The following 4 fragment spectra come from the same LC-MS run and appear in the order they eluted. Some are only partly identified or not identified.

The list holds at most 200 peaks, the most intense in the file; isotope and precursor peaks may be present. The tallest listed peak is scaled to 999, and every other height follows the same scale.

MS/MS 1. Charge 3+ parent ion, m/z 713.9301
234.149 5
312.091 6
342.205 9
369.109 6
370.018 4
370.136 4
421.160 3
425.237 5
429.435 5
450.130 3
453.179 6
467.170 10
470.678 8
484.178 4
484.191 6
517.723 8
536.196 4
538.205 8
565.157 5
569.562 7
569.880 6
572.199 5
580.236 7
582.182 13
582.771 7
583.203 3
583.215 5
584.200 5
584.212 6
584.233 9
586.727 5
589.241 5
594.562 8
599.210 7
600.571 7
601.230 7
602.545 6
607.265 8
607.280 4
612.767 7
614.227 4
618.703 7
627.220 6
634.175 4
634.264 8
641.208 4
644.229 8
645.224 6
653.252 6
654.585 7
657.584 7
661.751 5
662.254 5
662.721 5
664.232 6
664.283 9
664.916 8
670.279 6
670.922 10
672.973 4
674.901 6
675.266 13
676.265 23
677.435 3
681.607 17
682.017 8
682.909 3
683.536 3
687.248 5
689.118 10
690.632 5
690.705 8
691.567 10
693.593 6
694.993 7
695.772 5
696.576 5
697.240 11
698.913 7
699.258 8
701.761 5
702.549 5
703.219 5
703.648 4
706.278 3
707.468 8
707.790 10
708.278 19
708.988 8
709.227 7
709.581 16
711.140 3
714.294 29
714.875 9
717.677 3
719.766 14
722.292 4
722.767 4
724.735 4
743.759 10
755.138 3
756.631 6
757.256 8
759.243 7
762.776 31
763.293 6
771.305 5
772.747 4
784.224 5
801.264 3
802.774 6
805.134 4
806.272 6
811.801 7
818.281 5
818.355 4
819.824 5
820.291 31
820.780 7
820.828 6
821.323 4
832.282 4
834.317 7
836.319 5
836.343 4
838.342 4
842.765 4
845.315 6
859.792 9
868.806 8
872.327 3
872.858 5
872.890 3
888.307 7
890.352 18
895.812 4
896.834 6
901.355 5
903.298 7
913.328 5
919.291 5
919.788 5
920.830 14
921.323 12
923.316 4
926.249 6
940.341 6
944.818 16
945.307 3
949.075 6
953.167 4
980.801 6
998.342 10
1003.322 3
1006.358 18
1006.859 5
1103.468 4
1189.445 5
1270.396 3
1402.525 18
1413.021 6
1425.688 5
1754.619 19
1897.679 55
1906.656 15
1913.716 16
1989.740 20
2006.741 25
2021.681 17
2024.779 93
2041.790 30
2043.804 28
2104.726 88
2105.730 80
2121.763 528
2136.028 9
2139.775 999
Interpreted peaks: 2139.775 [precursor], 1897.679 [y16], 820.291 [y13^2], 762.776 [y12^2], 1006.358 [y17^2], 944.818 [b16-H2O^2], 1906.656 [b16], 920.830 [y15^2], 868.806 [y14-NH3^2], 644.229 [b11-NH3^2], 607.265 [y5], 599.210 [b6-NH3], 453.179 [y8-H2O^2], 940.341 [y16-H2O^2], 662.254 [y10^2 M+1], 1006.859 [y17^2 M+1], 836.319 [y7], 661.751 [y10^2], 589.241 [y5-H2O], 234.149 [y2], 818.281 [b8], 484.178 [b5-NH3], 370.136 [b4-NH3], 801.264 [b8-NH3], 945.307 [b16-NH3^2]
ID: QNGSNDSDRY(+79.97)SDNEEDSK
Confidence: 80%
Alternatives: none

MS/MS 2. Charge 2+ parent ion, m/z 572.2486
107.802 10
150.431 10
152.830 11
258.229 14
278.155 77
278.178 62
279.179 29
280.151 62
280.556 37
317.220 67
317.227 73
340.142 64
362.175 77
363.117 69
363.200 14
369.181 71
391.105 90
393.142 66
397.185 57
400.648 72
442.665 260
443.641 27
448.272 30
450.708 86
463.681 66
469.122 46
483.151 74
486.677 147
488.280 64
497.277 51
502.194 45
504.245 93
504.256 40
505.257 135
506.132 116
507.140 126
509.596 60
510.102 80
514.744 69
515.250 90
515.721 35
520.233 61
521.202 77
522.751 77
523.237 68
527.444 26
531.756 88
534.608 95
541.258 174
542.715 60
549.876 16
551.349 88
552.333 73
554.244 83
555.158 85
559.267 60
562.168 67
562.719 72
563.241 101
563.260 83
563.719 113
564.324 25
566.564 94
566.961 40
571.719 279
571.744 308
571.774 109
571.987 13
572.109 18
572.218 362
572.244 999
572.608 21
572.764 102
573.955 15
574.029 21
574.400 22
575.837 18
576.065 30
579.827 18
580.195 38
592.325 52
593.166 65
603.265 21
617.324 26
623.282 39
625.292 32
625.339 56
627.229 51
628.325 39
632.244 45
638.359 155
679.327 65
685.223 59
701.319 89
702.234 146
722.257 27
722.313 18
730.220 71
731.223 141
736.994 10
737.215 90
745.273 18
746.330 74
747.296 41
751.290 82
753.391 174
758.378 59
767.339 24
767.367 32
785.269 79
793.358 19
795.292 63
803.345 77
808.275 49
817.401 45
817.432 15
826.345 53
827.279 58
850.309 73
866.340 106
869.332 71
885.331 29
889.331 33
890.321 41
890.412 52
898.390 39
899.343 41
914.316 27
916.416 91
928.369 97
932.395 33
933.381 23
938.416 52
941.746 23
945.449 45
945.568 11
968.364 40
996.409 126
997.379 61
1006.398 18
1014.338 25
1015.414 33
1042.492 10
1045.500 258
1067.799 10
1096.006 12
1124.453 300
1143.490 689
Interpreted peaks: 572.244 [precursor^2], 1143.490 [precursor], 753.391 [y7], 638.359 [y6], 996.409 [y8], 506.132 [b3], 563.241 [precursor-H2O^2], 391.105 [b2], 730.220 [b5], 363.117 [a2], 317.220 [y3], 463.681 [b7^2], 593.166 [b4], 997.379 [b8], 827.279 [b6]
ID: FY(+79.97)DSHPVAK
Confidence: 90%
Alternatives: none
Theoretical neutral mass: 1142.4798 Da | Error: +2.5 ppm | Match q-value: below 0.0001 | Source protein: Zinc finger BED domain-containing protein 4 (ZBED4, O75132)

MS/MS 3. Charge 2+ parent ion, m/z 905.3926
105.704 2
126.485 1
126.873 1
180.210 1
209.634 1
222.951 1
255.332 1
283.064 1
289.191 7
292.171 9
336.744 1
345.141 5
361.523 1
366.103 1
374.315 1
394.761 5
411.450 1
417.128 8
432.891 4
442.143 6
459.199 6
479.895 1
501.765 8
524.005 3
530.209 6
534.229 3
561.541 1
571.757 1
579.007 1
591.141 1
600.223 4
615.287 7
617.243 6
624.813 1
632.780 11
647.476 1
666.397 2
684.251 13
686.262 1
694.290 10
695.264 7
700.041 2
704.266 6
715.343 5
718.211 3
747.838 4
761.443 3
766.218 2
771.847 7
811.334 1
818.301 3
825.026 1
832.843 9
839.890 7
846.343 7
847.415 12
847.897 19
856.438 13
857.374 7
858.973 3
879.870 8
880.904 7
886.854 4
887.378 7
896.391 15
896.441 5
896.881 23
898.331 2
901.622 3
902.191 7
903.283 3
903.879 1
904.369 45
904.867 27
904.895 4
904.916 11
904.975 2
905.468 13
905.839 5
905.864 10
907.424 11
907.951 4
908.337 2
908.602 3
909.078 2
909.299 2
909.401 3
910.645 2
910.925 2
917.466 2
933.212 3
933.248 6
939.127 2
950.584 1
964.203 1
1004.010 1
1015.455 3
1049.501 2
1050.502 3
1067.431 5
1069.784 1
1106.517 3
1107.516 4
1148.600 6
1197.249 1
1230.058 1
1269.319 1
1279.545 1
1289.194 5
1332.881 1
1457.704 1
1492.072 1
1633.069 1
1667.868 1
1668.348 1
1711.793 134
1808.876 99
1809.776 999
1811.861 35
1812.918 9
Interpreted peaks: 1809.776 [precursor], 896.881 [precursor-NH3^2], 896.391 [precursor-H2O^2], 832.843 [y16-NH3^2], 289.191 [y3], 530.209 [b4], 617.243 [b5], 704.266 [b6], 442.143 [b3-NH3], 1107.516 [y11 M+1], 818.301 [b8], 1106.517 [y11], 1050.502 [y10 M+1], 1049.501 [y10], 686.262 [b6-H2O]
ID: KY(+79.97)SASSGGLC(+57.02)EEATAAK
Confidence: 15%
Alternatives: KYSASS(+79.97)GGLC(+57.02)EEATAAK (confidence 10%); KYSAS(+79.97)SGGLC(+57.02)EEATAAK (confidence 10%); KYS(+79.97)ASSGGLC(+57.02)EEATAAK (confidence 10%)
These differ only in where the modification sits.

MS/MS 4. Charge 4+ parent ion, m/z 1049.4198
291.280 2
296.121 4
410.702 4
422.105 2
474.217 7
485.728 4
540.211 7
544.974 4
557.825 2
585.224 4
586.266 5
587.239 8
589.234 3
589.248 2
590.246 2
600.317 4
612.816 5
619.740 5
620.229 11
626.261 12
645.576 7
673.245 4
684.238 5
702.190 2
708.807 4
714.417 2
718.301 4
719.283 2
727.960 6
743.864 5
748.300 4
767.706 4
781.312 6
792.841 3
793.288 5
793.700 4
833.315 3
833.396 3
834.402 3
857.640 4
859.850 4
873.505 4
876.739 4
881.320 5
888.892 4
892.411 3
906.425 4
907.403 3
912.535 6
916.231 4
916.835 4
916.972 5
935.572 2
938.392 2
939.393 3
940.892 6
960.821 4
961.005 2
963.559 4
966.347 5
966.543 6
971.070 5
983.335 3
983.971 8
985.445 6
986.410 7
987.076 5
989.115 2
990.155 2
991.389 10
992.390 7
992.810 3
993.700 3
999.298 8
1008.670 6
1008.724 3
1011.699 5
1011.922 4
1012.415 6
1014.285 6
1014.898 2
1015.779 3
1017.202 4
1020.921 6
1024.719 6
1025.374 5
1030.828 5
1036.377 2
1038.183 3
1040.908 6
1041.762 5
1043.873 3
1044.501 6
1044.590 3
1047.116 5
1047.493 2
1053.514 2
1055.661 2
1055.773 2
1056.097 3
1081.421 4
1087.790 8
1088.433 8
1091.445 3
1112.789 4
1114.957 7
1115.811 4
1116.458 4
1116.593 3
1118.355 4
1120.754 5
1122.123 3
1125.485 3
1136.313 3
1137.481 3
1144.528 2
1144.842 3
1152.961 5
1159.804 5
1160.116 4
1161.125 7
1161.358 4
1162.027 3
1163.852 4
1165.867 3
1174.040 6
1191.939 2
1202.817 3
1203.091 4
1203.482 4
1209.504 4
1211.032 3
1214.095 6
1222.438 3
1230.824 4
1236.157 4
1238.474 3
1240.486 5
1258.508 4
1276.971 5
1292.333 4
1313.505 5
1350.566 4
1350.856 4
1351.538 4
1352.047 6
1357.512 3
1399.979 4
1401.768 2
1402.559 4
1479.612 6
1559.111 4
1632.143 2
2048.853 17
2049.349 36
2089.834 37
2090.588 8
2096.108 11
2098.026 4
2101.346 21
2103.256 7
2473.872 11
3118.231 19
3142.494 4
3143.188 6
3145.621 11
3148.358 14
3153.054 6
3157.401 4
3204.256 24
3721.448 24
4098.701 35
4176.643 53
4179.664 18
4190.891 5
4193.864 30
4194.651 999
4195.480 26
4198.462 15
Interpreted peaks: none made
ID: unidentified

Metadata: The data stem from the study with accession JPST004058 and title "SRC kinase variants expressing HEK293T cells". Sampled organism(s): Homo sapiens. Recorded for this sample: strain: HEK293T; material: cell lysate; extract: TiO2 phosphopeptide enrichment. The protease here was trypsin.